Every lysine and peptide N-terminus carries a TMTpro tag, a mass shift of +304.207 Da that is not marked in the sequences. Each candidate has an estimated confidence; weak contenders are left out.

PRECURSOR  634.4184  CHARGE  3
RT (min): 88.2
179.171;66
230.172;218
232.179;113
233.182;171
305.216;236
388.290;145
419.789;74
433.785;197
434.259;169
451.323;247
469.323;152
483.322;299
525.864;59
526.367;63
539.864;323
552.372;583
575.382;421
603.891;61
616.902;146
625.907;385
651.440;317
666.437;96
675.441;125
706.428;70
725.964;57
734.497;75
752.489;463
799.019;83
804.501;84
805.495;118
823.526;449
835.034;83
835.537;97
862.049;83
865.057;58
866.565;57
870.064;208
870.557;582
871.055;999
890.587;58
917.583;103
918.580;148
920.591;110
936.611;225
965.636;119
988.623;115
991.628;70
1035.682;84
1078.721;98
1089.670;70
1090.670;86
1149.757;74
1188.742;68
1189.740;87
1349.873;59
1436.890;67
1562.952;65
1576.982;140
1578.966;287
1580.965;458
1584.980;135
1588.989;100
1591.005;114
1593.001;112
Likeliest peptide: EKVLATVTK
Probability correct: 0.99
PTMs: only the fixed ones
Chemical formula: C68[13C]21H156N14[15N]6O23
Theoretical neutral mass: 1900.2179 Da
Error: +8.1 ppm
Bonds covered: 8 of 8
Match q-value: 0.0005
Residues the ladder does not order: none
Peak identities:
305.216  cleaved tag
433.785  b2++
434.259  b1
451.323  y1
483.322  b3++
539.864  b4++
552.372  y2
575.382  b5++
616.902  b6-H2O++
625.907  b6++
651.440  y3
666.437  b7-H2O++
675.441  b7++
725.964  b8++
734.497  y8++
752.489  y4
823.526  y5
866.565  b2
936.611  y6
965.636  b3
1035.682  y7
1078.721  b4
1149.757  b5
1349.873  b7

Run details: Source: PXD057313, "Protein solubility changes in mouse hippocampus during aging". Sample species: Mus musculus. Sample details: run type: fraction series; material: hippocampus; fraction: 20. enzyme=trypsin. Note that the data were acquired on Orbitrap Exploris 480 with HCD fragmentation.